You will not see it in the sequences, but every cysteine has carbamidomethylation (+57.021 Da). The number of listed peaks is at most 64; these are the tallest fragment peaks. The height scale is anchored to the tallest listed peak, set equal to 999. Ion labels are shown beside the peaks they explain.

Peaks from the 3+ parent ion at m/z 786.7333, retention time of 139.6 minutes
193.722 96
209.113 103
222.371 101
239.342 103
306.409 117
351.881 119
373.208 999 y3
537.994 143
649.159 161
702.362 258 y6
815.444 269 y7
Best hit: LWDAESQEAGLETLLSEIPEK
Chance of being right: 0.60
Other candidates: -
Observed mass: 2357.178 Da

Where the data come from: The biological source of the sample is Mus musculus. Sample conditions: strain: LLCsr; tumor type: lung cancer; extract: membrane-enriched fraction. The protease here was trypsin. MS/MS on Q Exactive, fragmentation by HCD.